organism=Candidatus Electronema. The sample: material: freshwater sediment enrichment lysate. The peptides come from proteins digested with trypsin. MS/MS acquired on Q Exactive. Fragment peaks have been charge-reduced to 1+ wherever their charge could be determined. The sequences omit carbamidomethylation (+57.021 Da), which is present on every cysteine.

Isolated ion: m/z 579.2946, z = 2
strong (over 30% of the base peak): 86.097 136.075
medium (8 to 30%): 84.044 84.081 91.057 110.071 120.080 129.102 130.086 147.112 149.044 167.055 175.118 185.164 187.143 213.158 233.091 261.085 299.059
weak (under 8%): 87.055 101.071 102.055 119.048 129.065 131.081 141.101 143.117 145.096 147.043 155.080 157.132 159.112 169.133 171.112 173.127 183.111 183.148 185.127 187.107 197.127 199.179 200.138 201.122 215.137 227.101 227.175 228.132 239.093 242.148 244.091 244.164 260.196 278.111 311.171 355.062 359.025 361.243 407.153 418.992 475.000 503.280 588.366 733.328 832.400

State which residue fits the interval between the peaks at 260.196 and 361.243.
Gap of 101.047 observed, consistent with residue mass 101.048 for threonine (T).

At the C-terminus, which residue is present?
Lysine, written K.

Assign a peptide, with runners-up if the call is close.
YNEYNITLK, probability 0.99

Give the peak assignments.
y1+ at 147.112, y2+ at 260.196, y3+ at 361.243, y5+ at 588.366, b2+ at 278.111, b3+ at 407.153, y1-H2O+ at 129.102, y1-NH3+ at 130.086, b2-NH3+ at 261.085, imm. E-H2O at 84.044, imm. K-NH3 at 84.081, imm. L/I at 86.097, imm. N at 87.055, imm. E at 102.055, imm. Y at 136.075